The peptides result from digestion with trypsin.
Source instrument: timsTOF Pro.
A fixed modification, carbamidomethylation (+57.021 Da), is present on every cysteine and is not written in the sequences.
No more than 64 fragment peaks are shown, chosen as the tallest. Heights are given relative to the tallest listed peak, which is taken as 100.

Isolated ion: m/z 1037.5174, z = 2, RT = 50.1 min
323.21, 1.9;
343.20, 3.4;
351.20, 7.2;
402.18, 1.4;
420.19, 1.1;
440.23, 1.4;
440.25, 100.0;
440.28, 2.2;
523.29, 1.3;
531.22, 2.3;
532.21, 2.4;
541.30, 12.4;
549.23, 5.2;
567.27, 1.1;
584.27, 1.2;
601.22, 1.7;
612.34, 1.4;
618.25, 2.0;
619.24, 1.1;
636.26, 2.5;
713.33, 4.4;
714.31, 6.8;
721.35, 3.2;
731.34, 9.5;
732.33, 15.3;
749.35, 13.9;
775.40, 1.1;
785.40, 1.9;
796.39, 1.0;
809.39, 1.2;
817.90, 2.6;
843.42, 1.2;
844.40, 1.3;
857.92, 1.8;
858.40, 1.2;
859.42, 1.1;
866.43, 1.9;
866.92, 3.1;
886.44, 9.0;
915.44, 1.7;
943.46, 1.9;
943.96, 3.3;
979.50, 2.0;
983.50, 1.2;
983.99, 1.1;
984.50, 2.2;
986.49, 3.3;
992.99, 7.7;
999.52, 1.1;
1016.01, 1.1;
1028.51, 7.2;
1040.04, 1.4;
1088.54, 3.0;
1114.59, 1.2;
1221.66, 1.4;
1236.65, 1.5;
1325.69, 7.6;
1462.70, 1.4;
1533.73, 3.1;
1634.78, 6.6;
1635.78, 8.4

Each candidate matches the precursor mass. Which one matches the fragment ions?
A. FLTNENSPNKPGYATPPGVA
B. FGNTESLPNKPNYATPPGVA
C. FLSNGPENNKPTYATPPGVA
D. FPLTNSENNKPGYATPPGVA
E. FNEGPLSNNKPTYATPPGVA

Candidate B.

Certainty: 99%
Interpreted peaks: 343.20 y4, 440.25 y5 +P, 541.30 y6 +T, 612.34 y7 +A, 775.40 y8 +Y, 986.49 y10 +PN, 1114.59 y11 +K, 1325.69 y13 +PN, 420.19 b4, 549.23 b5 +E, 636.26 b6 +S, 749.35 b7 +L, 1088.54 b10 +PNK, 1462.70 b13 +PNY, 1533.73 b14 +A, 1634.78 b15 +T, 817.90 b15^2, 866.43 b16^2 +P, 943.46 b18^2 +PG, 992.99 b19^2 +V, 523.29 y6-H2O, 402.18 b4-H2O, 531.22 b5-H2O, 532.21 b5-NH3, 618.25 b6-H2O, 619.24 b6-NH3, 731.34 b7-H2O, 732.33 b7-NH3, 809.39 b15-NH3^2, 983.99 b19-H2O^2, 721.35 a7, 1028.51 precursor-H2O^2, 351.20 internal PPGV, 866.92 b16^2 isotope, 943.96 b18^2 isotope, 984.50 b19-H2O^2 isotope, 1635.78 b15 isotope